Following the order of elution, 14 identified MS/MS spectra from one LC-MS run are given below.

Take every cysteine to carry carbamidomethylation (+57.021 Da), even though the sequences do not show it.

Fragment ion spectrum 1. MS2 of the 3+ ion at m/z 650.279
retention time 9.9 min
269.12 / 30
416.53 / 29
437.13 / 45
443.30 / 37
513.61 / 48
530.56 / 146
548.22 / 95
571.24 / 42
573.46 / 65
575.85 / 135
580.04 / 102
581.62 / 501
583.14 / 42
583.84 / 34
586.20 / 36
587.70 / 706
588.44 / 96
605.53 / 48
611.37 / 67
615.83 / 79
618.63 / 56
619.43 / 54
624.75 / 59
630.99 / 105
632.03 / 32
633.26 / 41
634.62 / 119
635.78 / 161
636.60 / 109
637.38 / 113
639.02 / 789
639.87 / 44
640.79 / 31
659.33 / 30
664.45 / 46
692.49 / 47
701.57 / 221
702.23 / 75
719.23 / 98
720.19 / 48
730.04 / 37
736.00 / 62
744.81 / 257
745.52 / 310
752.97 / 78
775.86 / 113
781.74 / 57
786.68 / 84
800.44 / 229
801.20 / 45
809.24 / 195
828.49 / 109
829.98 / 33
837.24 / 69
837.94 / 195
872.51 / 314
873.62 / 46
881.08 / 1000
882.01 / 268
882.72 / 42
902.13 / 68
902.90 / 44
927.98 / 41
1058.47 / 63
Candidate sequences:
* GMSGQSENPSTSQTSGHEK 99%
What each peak is: 881.08 is y17++ | 587.70 is y17+++ | 744.81 is y14++ | 701.57 is y13++ | 809.24 is y15++ | 828.49 is b17-H2O++ or y16-H2O++ | 580.04 is y11++ | 548.22 is b6 | 1058.47 is b11-H2O | 659.33 is b7-H2O

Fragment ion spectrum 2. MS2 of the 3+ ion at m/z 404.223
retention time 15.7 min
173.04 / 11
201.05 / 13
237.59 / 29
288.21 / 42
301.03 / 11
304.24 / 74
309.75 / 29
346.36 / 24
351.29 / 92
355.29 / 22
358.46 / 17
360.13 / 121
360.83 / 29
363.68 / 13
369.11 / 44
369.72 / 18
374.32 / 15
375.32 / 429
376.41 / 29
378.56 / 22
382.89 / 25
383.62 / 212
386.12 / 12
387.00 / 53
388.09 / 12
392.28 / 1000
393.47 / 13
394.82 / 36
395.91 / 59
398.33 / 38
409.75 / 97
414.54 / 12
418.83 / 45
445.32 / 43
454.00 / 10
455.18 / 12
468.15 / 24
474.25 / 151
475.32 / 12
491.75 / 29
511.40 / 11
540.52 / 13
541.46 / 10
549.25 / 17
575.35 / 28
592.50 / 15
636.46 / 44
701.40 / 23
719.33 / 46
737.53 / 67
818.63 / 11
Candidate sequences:
* AGHLVGTTVAER 90%
What each peak is: 375.32 is y3 | 474.25 is y4 | 360.13 is b8-H2O++ | 409.75 is b9-H2O++ | 351.29 is a4 | 304.24 is y2 | 737.53 is b8 | 418.83 is b9++ | 636.46 is b7 | 445.32 is b10-H2O++ | 288.21 is y5++ | 376.41 is y3 13C | 309.75 is b7-H2O++ | 575.35 is y5 | 475.32 is y4 13C

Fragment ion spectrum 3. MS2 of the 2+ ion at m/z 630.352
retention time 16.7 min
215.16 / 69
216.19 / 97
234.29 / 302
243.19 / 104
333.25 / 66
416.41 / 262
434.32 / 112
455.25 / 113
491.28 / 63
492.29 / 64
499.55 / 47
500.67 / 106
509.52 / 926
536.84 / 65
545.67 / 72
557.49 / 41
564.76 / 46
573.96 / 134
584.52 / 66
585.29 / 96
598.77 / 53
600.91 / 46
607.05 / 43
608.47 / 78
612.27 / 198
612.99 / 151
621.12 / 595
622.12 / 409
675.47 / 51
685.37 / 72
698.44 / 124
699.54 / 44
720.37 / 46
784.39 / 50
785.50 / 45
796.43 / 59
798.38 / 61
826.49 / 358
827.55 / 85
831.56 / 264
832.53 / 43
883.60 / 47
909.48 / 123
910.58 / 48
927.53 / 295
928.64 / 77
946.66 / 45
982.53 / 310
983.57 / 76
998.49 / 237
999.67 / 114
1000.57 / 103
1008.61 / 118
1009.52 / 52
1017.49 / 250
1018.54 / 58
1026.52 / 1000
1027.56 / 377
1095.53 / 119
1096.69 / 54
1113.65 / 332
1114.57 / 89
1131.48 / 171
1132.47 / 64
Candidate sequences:
* IEADRLQTVSK 99%
What each peak is: 1026.52 is b9 | 509.52 is y9++ | 621.12 is prec-H2O++ | 1027.56 is b9 13C | 826.49 is b7 | 1113.65 is b10 | 234.29 is y2 | 927.53 is b8 | 831.56 is y7 | 416.41 is y7++ | 1017.49 is y9 | 573.96 is y10++ | 698.44 is b6 | 909.48 is b8-H2O | 1008.61 is b9-H2O | 434.32 is y4 | 243.19 is b2 | 216.19 is y2-H2O | 585.29 is b5 | 1114.57 is b10 13C | 827.55 is b7 13C | 215.16 is a2 | 333.25 is y3 | 1018.54 is y9 13C | 675.47 is y6 | 946.66 is y8 | 699.54 is b6 13C | 832.53 is y7 13C

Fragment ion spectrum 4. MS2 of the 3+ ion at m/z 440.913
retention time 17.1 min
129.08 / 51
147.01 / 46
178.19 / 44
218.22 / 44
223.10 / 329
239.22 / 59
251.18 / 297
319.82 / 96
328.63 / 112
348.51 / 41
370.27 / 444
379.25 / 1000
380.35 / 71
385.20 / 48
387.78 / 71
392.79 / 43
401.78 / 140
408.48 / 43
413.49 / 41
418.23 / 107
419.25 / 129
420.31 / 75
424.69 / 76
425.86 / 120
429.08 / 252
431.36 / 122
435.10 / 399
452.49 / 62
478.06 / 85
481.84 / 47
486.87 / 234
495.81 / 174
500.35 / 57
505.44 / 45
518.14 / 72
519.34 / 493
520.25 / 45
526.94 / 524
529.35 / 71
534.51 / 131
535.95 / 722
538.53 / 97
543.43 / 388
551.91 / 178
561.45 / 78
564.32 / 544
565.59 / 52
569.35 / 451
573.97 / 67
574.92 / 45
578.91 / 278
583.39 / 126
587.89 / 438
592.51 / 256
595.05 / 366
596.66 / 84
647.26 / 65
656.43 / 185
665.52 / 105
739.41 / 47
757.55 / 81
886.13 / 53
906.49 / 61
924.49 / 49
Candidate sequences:
* HIALETHTSIAK 99%
What each peak is: 379.25 is y7++ | 535.95 is y10++ | 564.32 is b5 | 526.94 is y10-H2O++ | 519.34 is y5 | 587.89 is b11++ | 435.10 is prec-H2O+++ | 543.43 is b10-H2O++ | 223.10 is a2 | 251.18 is b2 | 578.91 is b11-H2O++ | 592.51 is y11++ | 486.87 is b9-H2O++ | 656.43 is y6 | 495.81 is b9++ | 401.78 is b7++ | 583.39 is y11-H2O++ | 328.63 is y6++ | 418.23 is y4 | 665.52 is b6 | 319.82 is y6-H2O++ | 757.55 is y7 | 452.49 is b8++ | 500.35 is y9++ | 129.08 is y1-H2O | 739.41 is y7-H2O | 147.01 is y1 | 520.25 is y5 13C

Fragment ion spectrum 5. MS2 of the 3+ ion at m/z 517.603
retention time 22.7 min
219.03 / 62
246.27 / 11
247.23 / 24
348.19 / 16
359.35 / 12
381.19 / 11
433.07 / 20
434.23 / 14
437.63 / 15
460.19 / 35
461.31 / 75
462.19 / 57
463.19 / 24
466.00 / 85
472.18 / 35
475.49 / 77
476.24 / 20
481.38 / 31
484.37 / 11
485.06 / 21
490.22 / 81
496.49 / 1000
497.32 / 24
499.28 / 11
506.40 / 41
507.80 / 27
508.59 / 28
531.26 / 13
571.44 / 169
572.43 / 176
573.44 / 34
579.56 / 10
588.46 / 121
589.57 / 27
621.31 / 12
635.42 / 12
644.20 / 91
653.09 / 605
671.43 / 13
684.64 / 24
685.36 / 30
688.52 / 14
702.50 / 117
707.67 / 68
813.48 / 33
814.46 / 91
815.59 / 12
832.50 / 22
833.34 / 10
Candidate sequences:
* M(ox)VENMGGKVETIVK 99%
What each peak is: 653.09 is y12++ | 572.43 is y5-NH3 | 571.44 is y5-H2O | 588.46 is y11++ | 702.50 is y13++ | 466.00 is y9++ | 490.22 is b4 | 219.03 is a2 | 460.19 is y4 | 472.18 is b4-H2O | 573.44 is y5-NH3 13C | 247.23 is b2

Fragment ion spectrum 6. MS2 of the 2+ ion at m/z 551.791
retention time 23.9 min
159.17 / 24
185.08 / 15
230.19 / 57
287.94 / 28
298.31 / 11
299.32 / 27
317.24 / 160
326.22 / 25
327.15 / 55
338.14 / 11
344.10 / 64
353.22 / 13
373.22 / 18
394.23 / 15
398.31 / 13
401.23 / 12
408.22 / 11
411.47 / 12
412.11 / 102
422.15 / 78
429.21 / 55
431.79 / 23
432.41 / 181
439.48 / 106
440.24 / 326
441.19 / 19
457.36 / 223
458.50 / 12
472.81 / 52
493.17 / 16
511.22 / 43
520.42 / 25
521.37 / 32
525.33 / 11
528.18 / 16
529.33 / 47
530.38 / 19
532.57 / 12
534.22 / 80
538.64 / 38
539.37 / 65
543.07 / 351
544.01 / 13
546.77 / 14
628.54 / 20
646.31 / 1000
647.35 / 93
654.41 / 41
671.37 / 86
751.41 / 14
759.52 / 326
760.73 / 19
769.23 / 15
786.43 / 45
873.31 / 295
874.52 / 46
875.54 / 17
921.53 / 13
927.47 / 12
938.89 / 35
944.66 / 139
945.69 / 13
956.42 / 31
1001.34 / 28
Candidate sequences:
* TGANLVDDGLK 99%
What each peak is: 646.31 is y6 | 543.07 is prec-H2O++ | 759.52 is y7 | 440.24 is b5-NH3 | 873.31 is y8 | 457.36 is b5 | 432.41 is y4 | 317.24 is y3 | 944.66 is y9 | 439.48 is b5-H2O | 647.35 is y6 13C | 671.37 is b7 | 539.37 is b6-NH3 | 344.10 is b4 | 230.19 is b3 | 327.15 is b4-NH3 | 472.81 is y9++ | 529.33 is y5-H2O | 786.43 is b8 | 654.41 is b7-NH3 | 956.42 is b10 | 299.32 is y3-H2O | 326.22 is b4-H2O | 159.17 is b2 | 441.19 is b5-NH3 13C | 945.69 is y9 13C | 458.50 is b5 13C

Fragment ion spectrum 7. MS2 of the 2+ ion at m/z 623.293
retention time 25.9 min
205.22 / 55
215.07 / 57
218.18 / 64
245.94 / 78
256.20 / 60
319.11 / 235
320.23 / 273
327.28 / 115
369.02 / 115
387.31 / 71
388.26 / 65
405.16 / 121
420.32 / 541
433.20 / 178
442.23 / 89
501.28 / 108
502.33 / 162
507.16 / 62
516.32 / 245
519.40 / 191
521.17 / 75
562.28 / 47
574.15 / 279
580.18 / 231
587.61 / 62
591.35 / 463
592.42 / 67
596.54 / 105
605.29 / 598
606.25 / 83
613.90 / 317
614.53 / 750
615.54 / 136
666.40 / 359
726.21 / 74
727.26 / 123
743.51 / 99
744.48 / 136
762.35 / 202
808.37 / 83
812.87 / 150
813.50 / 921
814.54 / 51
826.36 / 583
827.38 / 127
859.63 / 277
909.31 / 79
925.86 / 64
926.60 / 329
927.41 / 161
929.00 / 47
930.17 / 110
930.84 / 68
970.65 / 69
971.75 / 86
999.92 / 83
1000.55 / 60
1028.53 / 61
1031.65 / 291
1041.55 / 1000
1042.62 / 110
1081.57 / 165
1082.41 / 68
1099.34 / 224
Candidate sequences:
* GM(ox)DIM(ox)FVTTAK 99%
What each peak is: 1041.55 is y9 | 813.50 is y7 | 614.53 is prec-H2O++ | 826.36 is b7 | 420.32 is y4 | 666.40 is y6 | 926.60 is y8 | 320.23 is b3 | 319.11 is y3 | 580.18 is b5 | 1099.34 is b10 | 519.40 is y5 | 433.20 is b4 | 1081.57 is b10-H2O | 502.33 is y5-NH3 | 827.38 is b7 13C | 727.26 is b6 | 405.16 is a4 | 1042.62 is y9 13C | 501.28 is y5-H2O | 808.37 is b7-H2O | 909.31 is b8-H2O | 1082.41 is b10-H2O 13C | 218.18 is y2 | 1028.53 is b9 | 1000.55 is a9 | 205.22 is b2 | 814.54 is y7 13C | 562.28 is b5-H2O

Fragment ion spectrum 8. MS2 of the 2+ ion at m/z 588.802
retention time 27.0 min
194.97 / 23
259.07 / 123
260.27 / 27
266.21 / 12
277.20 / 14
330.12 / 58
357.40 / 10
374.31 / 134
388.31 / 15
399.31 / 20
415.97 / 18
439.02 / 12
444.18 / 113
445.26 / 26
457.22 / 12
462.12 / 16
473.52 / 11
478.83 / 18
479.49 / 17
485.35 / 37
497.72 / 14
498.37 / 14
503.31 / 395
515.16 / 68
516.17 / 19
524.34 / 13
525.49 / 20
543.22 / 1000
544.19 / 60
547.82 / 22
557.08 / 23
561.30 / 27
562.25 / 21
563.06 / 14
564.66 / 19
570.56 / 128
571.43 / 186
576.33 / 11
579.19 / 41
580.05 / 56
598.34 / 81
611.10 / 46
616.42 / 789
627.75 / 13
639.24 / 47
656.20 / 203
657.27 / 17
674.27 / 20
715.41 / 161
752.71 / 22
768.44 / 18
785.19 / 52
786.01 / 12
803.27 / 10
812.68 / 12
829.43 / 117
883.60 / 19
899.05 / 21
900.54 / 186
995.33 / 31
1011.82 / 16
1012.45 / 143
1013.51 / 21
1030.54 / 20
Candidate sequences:
* EM(ox)ANVLENIK 99%
What each peak is: 543.22 is b5-H2O | 616.42 is y5 | 503.31 is y4 | 656.20 is b6-H2O | 900.54 is y8 | 715.41 is y6 | 1012.45 is b9-H2O | 374.31 is y3 | 259.07 is b2-H2O | 829.43 is y7 | 444.18 is b4-H2O | 598.34 is y5-H2O | 330.12 is b3-H2O | 580.05 is prec-H2O++ | 485.35 is y4-H2O | 561.30 is b5

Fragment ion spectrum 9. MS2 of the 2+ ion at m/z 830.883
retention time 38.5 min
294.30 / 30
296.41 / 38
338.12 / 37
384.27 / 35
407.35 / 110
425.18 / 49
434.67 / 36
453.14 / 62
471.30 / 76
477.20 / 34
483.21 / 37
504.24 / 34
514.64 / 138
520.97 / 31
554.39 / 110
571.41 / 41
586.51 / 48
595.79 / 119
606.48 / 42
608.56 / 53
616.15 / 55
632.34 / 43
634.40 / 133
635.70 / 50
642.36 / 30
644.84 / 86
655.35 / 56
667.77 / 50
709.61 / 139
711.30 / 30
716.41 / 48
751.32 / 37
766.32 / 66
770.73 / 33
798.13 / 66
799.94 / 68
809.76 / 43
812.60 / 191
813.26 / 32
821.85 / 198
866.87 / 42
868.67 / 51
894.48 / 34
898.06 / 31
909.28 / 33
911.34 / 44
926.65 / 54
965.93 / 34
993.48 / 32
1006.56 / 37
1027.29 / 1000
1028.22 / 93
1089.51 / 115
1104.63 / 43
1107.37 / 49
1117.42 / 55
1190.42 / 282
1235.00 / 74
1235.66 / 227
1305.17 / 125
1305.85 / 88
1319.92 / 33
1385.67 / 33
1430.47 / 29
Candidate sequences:
* ELLDYPCDTPYFK 99%
What each peak is: 1027.29 is y8 | 1190.42 is y9 | 821.85 is prec-H2O++ | 514.64 is y8++ | 634.40 is b5 | 595.79 is y9++ | 1089.51 is b9-H2O | 554.39 is y4 | 1028.22 is y8 13C | 1305.85 is y10 | 471.30 is b4 | 453.14 is b4-H2O | 655.35 is y5 | 1107.37 is b9 | 606.48 is a5 | 1006.56 is b8 | 338.12 is b3-H2O | 294.30 is y2

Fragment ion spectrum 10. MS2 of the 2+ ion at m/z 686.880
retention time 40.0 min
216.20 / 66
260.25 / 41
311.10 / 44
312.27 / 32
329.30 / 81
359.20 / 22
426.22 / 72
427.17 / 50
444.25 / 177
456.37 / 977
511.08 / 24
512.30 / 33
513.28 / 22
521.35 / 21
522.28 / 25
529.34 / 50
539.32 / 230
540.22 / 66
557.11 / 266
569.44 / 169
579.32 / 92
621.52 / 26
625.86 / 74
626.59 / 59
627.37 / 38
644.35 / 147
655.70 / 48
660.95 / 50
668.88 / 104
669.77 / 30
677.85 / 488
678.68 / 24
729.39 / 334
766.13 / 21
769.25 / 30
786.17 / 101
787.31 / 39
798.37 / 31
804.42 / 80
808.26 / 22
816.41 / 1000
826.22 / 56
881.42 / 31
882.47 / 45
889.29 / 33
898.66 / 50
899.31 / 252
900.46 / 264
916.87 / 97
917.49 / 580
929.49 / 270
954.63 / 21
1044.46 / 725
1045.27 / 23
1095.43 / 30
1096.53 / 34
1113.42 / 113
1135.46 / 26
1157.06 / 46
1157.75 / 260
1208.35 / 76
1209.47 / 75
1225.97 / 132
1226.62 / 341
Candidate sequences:
* NTLDISCIPVLK 99%
What each peak is: 816.41 is y7 | 456.37 is y4 | 1044.46 is y9 | 917.49 is b8 | 677.85 is prec-H2O++ | 1226.62 is b11 | 729.39 is y6 | 929.49 is y8 | 557.11 is b5 | 900.46 is b8-NH3 | 1157.75 is y10 | 899.31 is b8-H2O | 539.32 is b5-H2O | 444.25 is b4 | 569.44 is y5 | 644.35 is b6 | 1113.42 is b10 | 786.17 is b7-H2O | 579.32 is y10++ | 329.30 is b3 | 804.42 is b7 | 426.22 is b4-H2O | 216.20 is b2 | 529.34 is a5 | 311.10 is b3-H2O | 260.25 is y2 | 1096.53 is b10-NH3 | 798.37 is y7-H2O | 1095.43 is b10-H2O | 1045.27 is y9 13C | 359.20 is y3

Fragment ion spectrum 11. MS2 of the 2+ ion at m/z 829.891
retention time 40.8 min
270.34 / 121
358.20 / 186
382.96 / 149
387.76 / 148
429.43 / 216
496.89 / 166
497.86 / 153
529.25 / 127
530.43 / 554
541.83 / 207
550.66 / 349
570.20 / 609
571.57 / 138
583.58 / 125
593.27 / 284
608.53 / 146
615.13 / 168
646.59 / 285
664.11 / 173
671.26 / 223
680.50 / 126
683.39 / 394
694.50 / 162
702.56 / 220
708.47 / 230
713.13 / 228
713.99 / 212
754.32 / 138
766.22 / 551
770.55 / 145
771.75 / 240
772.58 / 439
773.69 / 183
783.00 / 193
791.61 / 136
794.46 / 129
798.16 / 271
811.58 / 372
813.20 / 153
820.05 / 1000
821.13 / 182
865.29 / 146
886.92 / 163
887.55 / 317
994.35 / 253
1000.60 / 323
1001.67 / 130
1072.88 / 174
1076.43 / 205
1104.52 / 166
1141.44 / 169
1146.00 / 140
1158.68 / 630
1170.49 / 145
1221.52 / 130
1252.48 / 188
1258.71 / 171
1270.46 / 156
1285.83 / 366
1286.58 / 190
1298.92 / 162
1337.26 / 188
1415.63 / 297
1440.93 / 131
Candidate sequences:
* FGLAEM(ox)EVTDEVFR 90%
What each peak is: 766.22 is y6 | 994.35 is y8 or b9 | 671.26 is y11++ | 1252.48 is y10-H2O | 1141.44 is y9 | 1270.46 is y10 | 865.29 is y7

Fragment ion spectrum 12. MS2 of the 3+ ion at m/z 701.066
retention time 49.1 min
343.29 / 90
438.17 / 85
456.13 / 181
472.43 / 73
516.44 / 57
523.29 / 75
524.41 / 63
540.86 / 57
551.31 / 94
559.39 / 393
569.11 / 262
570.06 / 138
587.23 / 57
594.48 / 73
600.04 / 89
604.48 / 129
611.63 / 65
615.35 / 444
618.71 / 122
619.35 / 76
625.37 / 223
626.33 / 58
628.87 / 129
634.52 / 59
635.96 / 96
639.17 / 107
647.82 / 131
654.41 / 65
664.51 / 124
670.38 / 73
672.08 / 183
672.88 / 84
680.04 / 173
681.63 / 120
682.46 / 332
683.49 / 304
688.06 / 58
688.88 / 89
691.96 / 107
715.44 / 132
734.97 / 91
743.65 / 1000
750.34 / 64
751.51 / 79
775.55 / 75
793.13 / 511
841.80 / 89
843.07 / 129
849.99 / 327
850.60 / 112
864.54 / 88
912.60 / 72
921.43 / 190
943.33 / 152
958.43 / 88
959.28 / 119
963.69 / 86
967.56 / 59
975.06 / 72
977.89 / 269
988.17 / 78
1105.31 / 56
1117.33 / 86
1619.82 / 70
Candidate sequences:
* AFAIIVGAPAGIGVLM(ox)SDAALK 90%
What each peak is: 743.65 is b8 or y16++ | 793.13 is b17++ | 615.35 is b6 | 849.99 is y18++ | 977.89 is b21++ | 921.43 is b20++ | 680.04 is y14++ | 715.44 is y15++ or a8 | 604.48 is y6 | 734.97 is y16-H2O++ | 864.54 is y8 | 963.69 is y9 | 751.51 is y7 | 619.35 is b14++ | 912.60 is b20-H2O++ | 654.41 is b7-H2O | 516.44 is b5

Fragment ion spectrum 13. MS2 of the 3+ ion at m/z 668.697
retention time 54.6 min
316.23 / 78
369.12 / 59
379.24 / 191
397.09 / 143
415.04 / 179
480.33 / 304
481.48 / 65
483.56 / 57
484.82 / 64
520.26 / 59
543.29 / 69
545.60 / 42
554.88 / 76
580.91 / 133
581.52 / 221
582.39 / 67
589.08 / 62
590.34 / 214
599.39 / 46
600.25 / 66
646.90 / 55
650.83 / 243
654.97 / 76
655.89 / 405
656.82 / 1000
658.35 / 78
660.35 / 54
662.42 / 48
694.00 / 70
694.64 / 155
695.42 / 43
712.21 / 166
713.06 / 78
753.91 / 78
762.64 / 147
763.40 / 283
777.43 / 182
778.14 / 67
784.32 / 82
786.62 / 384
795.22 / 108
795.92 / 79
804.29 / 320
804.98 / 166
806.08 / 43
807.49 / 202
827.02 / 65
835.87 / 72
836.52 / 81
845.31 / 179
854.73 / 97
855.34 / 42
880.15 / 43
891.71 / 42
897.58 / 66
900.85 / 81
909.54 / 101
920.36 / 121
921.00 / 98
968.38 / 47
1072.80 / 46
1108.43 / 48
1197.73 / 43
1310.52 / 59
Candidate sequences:
* ADEVGAQIIAASALLTTTMK 99%
What each peak is: 655.89 is b14++ | 786.62 is y16-H2O++ | 804.29 is b17-H2O++ | 480.33 is y4 | 763.40 is b16++ | 581.52 is y5 | 590.34 is b13-H2O++ | 807.49 is y7 | 379.24 is y3 | 845.31 is y17++ | 415.04 is b4 | 694.64 is y6 | 397.09 is b4-H2O | 909.54 is y18++ | 784.32 is b8 | 316.23 is b3 | 543.29 is b6 | 582.39 is y5 13C | 897.58 is b9 | 481.48 is y4 13C | 484.82 is b10++ | 646.90 is b14-H2O++ | 968.38 is b10 | 599.39 is b13++ | 1197.73 is b13

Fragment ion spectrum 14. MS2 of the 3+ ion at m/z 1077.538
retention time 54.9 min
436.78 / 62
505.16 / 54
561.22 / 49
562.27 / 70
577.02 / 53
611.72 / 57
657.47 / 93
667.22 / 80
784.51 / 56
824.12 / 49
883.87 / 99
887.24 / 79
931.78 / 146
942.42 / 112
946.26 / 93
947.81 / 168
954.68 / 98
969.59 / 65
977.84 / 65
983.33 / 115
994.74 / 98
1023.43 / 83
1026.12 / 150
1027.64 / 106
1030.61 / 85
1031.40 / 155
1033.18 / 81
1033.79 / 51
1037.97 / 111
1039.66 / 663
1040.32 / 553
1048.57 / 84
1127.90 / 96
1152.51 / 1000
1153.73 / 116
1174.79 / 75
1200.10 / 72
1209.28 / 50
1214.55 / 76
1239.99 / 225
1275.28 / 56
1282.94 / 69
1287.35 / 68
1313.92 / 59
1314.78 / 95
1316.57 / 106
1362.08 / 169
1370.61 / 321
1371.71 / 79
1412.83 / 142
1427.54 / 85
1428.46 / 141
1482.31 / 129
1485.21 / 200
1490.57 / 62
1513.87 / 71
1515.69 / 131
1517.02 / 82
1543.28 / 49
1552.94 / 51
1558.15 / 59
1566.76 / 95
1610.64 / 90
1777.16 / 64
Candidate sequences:
* INEM(ox)YSEENELNQLANGLPIKPIIDLED 90%
What each peak is: 1152.51 is y10 | 1039.66 is b18++ | 1370.61 is b24++ | 1485.21 is b26++ | 1362.08 is b24-NH3++ or b24-H2O++ | 931.78 is y17++ | 1428.46 is b25++ or y25-H2O++ | 1482.31 is b12 | 983.33 is b17++ | 942.42 is y8 | 954.68 is b16++ | 1610.64 is b13 | 667.22 is b5 | 1174.79 is y21++ | 1200.10 is b21-H2O++ | 1282.94 is y23++ | 1313.92 is b23++ | 577.02 is y10++ | 1209.28 is b21++

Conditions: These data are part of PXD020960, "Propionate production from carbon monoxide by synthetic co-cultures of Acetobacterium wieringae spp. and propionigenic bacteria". Species listed for the study: Acetobacterium wieringae and Anaerotignum neopropionicum DSM 3847. Recorded for this sample: strain: Acetobacterium wieringae strain JM + Anaerotignum neopropionicum DSM 3847; material: cell pellet; treatment: carbon monoxide with 20 mM acetate; medium: basal medium with 1 mM formate, 0.1 g/L yeast extract, 20 mM acetate, CO/N2/CO2 (50:30:20) headspace; time: day 15; extract: SDS lysate, in-gel trypsin digest; fraction: gel slice 3. Proteins were digested with trypsin. Note that the data were acquired on LTQ Orbitrap with CID fragmentation. MS2 resolution: low (0.5 m/z tolerance).